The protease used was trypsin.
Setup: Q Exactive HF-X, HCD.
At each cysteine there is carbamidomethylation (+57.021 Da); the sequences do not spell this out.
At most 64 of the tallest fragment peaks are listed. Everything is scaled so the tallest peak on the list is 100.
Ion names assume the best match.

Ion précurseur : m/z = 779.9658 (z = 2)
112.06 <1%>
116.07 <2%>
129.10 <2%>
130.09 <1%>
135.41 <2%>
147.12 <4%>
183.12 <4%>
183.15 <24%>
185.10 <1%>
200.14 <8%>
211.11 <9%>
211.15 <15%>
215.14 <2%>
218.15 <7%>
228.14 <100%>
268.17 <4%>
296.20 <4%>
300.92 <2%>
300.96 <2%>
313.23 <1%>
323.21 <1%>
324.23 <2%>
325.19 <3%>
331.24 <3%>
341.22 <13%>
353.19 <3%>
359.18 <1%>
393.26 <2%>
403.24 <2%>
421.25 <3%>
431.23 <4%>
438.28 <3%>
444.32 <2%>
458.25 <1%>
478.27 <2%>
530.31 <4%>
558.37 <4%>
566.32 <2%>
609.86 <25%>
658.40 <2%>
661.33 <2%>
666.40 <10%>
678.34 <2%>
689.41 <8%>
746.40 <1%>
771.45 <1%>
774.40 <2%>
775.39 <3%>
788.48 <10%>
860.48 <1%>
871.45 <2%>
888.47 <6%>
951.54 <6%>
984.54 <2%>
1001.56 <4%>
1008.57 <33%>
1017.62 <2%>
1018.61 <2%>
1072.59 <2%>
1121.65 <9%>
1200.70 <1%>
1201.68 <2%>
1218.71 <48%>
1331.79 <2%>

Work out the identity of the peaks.
129.10 → y1-H2O+
130.09 → y1-NH3+
147.12 → y1+
183.15 → internal LP-CO
200.14 → a2+
211.11 → b2-NH3+
211.15 → internal LP
218.15 → y2+
228.14 → b2+
268.17 → internal PIG
313.23 → a3+
323.21 → b3-H2O+
324.23 → internal LPI
325.19 → internal NLP
331.24 → y3+
341.22 → b3+
359.18 → internal MNL
421.25 → b4-NH3+
431.23 → internal PIGY
438.28 → b4+
444.32 → y4+
458.25 → internal VMNL
530.31 → internal PIGYV
558.37 → y5+
609.86 → y11++
666.40 → y12++
689.41 → y6+
771.45 → b7+
788.48 → y7+
951.54 → y8+
984.54 → b9-NH3+
1001.56 → b9+
1008.57 → y9+
1121.65 → y10+
1201.68 → y11-NH3+
1218.71 → y11+
1331.79 → y12+

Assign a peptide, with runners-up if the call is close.
LNLPIGYVMNLIAK
Match confidence: 0.99